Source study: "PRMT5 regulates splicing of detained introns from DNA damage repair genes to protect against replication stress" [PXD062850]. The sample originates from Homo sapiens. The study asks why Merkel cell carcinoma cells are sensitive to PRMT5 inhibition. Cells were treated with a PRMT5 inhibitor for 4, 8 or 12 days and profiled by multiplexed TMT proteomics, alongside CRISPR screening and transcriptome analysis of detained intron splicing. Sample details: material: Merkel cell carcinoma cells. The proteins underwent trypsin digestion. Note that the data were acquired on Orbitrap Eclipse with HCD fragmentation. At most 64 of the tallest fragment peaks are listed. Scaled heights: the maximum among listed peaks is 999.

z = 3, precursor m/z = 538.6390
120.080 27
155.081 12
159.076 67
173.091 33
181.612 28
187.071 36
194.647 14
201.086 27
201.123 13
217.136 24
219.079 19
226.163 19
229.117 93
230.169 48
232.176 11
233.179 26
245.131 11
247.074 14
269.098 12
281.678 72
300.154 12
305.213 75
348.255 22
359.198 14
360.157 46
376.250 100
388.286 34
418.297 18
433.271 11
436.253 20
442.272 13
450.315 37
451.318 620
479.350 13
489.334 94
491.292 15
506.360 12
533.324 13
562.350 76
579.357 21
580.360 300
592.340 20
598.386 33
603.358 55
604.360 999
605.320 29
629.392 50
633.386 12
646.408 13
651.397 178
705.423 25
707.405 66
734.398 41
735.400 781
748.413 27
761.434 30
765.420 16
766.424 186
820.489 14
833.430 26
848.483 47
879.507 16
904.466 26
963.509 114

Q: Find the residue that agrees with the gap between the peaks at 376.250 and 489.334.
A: Delta = 113.084; match: leucine or isoleucine (L/I) (residue mass 113.084).

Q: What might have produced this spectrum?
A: [TMTpro]-ALDMLDAEK[TMTpro]
Certainty: 0.99
Lower-ranked matches: none

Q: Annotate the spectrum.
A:
- b3, 604.360
- b4, 735.400
- y1, 451.318
- y2, 580.360
- y4, 766.424
- y3, 651.397
- b6, 963.509
- b1, 376.250
- b2, 489.334
- int. LD, 229.117
- y2-18, 562.350
- intact tag, 305.213
- y2-18^2, 281.678
- int. DA-28, 159.076
- a4, 707.405
- b5, 848.483
- int. LDM, 360.157
- int. DA, 187.071
- int. AE-28, 173.091
- y4-18, 748.413
- int. AE, 201.086
- int. ML-28, 217.136
- a1, 348.255
- int. DM-28, 219.079
- y1^2, 226.163
- y5, 879.507
- a5, 820.489
- int. DM, 247.074
- int. LD-28, 201.123
- int. LDA, 300.154
- y3-18, 633.386
- int. ML, 245.131

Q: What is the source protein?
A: Exportin-5 (XPO5, Q9HAV4), residues 802 to 810.